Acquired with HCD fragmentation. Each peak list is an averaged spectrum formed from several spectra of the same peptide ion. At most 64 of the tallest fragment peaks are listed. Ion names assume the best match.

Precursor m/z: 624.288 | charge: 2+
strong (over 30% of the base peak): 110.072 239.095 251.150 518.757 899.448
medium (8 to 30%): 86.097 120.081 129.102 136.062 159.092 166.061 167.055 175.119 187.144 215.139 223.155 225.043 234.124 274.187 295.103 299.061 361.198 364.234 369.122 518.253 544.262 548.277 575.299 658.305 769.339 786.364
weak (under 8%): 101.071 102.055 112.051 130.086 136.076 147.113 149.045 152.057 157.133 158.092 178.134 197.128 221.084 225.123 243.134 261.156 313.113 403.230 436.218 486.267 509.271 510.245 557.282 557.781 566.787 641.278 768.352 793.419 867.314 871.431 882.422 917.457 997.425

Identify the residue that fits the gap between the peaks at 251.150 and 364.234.
The gap equals 113.084 and corresponds to leucine or isoleucine (L/I), which has a residue mass of 113.084.

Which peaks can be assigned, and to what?
mz,ion
175.119,y1 +R
361.198,y2 +W
997.425,y8
251.150,b2 +LH
364.234,b3 +L
158.092,y1-NH3
544.262,y5-H3PO4
313.113,y5-NH3 2+
658.305,y6-H3PO4
786.364,y7-H3PO4
867.314,y7-NH3
899.448,y8-H3PO4
518.757,y9-H3PO4 2+
223.155,a2
575.299,prec-H3PO4 2+
86.097,L/I immonium
101.071,Q immonium
110.072,H immonium
159.092,W immonium

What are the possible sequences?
{"LHLQNGGS[Phospho]WR": "99%"}

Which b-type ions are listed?
b2 and b3.